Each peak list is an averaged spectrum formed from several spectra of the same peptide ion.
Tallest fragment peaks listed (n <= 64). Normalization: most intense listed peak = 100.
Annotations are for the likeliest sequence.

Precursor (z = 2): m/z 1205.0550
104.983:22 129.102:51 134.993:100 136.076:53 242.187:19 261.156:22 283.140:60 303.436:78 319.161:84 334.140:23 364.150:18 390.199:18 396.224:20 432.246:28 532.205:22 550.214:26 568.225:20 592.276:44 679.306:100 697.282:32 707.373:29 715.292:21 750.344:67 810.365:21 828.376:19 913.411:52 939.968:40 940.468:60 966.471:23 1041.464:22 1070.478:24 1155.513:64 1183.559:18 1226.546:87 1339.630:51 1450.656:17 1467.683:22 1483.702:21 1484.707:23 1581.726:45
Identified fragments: imm(Y) (136.076), int(LK) (242.187), int(FL) (261.156), y_3 (319.161), b_3-H2O (334.140), int(SEF) (364.150), int(EFL) (390.199), y_4 (432.246), b_5-H2O (550.214), b_5 (568.225), y_5 (592.276), y_6 (679.306), b_6-H2O (697.282), b_6 (715.292), y_7 (750.344), b_7-H2O (810.365), b_7 (828.376), y_8 (913.411), y_9 (1041.464), b_9 (1070.478), y_10 (1155.513), b_10 (1183.559), y_11 (1226.546), y_12 (1339.630), y_13-NH3 (1450.656), y_13 (1467.683), y_14 (1581.726)
Peptide: TSYSEFLNQLANQYASC[+57.0215]LKGD
Probability: 99%
Mods: carbamidomethylation on C17
Theoretical neutral mass: 2408.0954 Da
Intensity explained: 65%
Bonds covered: 14 of 20
Order taken from the database: T1-E5, K19-D21

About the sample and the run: Sample species: Escherichia coli. Which fragmentation method? HCD.